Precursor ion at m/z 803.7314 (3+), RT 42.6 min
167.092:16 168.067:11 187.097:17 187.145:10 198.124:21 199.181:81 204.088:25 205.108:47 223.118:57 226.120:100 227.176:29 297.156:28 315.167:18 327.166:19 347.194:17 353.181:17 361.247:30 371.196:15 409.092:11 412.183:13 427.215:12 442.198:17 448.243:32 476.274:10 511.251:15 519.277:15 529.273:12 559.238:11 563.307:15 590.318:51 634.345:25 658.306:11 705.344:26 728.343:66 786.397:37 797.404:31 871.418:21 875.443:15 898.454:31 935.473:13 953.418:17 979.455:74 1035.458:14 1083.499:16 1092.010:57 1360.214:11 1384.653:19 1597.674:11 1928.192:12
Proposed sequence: LLPQTDQTQENDKTYASDTIK (firm)
PTMs: none
Calculated mass: 2408.1707 Da
Matched intensity: 42%
Protein: Replication factor C subunit 1 (PF3D7_0219600, O96271)
Neutral mass: 2408.172 Da
Residues the ladder does not order: P3-Q4, T5-D6, Q7-Q9, E10-K13, T19-K21
Peaks accounted for:
167.092 16 ?
168.067 11 ?
187.097 17 ?
187.145 10 ?
198.124 21 ?
199.181 81 a2
204.088 25 ?
205.108 47 ?
223.118 57 ?
226.120 100 ?
227.176 29 b2
297.156 28 ?
315.167 18 ?
327.166 19 internal-PQT
347.194 17 ?
353.181 17 ?
361.247 30 y3
371.196 15 ?
409.092 11 ?
412.183 13 ?
427.215 12 ?
442.198 17 internal-PQTD
448.243 32 ?
476.274 10 y4
511.251 15 ?
519.277 15 ?
529.273 12 ?
559.238 11 ?
563.307 15 y5
590.318 51 ?
634.345 25 y6
658.306 11 ?
705.344 26 ?
728.343 66 y19³⁺
786.397 37 ?
797.404 31 y7
871.418 21 y15²⁺
875.443 15 ?
898.454 31 y8
935.473 13 ?
953.418 17 ?
979.455 74 y17²⁺
1035.458 14 ?
1083.499 16 y19-NH3²⁺
1092.010 57 y19²⁺
1360.214 11 ?
1384.653 19 y12
1597.674 11 ?
1928.192 12 ?

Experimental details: The sample is from Plasmodium falciparum 3D7. Recorded for this sample: strain: 3D7. The digesting enzyme was trypsin. Spectra were acquired by HCD fragmentation; the instrument was Q Exactive HF-X.